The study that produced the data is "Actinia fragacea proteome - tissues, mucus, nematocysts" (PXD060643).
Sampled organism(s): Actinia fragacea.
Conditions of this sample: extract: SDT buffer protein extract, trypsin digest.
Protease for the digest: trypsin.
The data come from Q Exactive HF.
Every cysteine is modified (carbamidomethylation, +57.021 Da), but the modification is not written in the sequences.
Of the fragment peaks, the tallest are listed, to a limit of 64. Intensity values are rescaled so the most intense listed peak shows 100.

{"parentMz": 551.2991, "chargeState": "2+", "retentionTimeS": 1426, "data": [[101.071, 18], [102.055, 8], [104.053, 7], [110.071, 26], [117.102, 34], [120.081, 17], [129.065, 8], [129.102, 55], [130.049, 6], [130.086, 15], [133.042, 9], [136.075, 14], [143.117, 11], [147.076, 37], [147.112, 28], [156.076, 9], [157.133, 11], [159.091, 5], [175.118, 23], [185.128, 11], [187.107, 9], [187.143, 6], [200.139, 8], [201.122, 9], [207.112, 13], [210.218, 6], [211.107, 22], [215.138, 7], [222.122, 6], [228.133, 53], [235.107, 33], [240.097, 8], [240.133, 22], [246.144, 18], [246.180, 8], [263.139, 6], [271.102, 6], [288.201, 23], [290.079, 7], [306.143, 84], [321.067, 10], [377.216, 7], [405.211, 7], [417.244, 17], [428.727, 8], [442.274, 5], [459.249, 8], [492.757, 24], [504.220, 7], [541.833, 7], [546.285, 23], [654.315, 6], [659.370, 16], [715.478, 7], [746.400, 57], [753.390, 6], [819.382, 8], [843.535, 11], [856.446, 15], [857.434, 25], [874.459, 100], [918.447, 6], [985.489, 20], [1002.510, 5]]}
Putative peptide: VQQSLEEIR, 0.99
Modifications: none; Molecular formula: C46H80N14O17; Precursor error: +1.0 ppm; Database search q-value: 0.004; Neutral mass: 1100.584 Da; Order not fixed by the main ion series: none
Peak identities: {"874.459": "y7+", "746.400": "y6+", "228.133": "b2+", "857.434": "y7-NH3+", "492.757": "y8-H2O++", "546.285": "y4+", "175.118": "y1+", "288.201": "y2+", "211.107": "b2-NH3+", "985.489": "y8-NH3+", "101.071": "Q immonium", "417.244": "y3+", "659.370": "y5+", "856.446": "y7-H2O+", "200.139": "a2+", "428.727": "y7-H2O++", "102.055": "E immonium", "1002.510": "y8+"}